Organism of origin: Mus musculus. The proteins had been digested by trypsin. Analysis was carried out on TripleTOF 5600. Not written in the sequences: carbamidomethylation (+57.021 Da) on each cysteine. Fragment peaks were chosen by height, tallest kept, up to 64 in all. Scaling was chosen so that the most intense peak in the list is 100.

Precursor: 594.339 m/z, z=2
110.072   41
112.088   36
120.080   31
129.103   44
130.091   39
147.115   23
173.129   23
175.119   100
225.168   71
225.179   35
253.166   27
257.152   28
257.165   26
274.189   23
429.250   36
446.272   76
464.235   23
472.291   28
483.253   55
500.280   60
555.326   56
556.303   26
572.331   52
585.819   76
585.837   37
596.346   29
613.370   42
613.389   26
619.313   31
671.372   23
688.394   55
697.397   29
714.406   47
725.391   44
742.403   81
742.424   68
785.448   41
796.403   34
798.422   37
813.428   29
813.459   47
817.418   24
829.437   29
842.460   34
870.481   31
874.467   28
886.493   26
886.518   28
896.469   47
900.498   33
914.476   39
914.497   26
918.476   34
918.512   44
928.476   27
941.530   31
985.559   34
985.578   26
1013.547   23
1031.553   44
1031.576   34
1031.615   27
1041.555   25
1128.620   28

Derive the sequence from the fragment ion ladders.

Neutral mass 1186.663 Da (precursor m/z 594.339, 2+).

y fragments, read from the C-terminus, starting with one water and one proton (19.018):
y1 175.119: +156.101 = R
y2 274.189: +99.070 = V
y4 446.272: +172.083 = a gap (could be A + T, in either order)
y6 688.394: +242.122 = a gap (could be E + L/I, or K + N, in either order)
y8 918.476: +230.082 = a gap (could be E + T, in either order)
y9 1031.576: +113.100 = L/I
Step from the last y ion to MH+: 156.09 = R

b series, read from the N-terminus, beginning at a proton (1.007):
b(n) 500.280: +499.273 = a gap, left open
b(n) 613.370: +113.090 = L/I
b(n) 742.403: +129.033 = E
b(n) 813.459: +71.056 = A
b(n) 914.497: +101.038 = T
b(n) 1013.547: +99.050 = V
Difference between MH+ less water and the last b ion: 156.11 = R

So far the sequence reads RL[230.082 Da]LEATVR, with masses in place of the unread parts. Each L may be isoleucine.

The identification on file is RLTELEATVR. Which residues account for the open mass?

230.082 = TE (calculated 230.090)
Its calculated mass is 1186.667 Da, and the precursor gives 1186.663.

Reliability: 0.99
What each peak is: y1 175.119; y2 274.189; y4 446.272; y6 688.394; y8 918.476; y9 1031.576; b4 500.280; b5 613.370; b6 742.403; b7 813.459; b8 914.497; b9 1013.547; y2-NH3 257.165; y4-NH3 429.250; y6-NH3 671.372; b2-NH3 253.166; b4-NH3 483.253; b5-NH3 596.346; b6-NH3 725.391; b8-H2O 896.469; a4 472.291; a7 785.448; a8 886.493; precursor-NH3++ 585.819; immonium R-NH3 112.088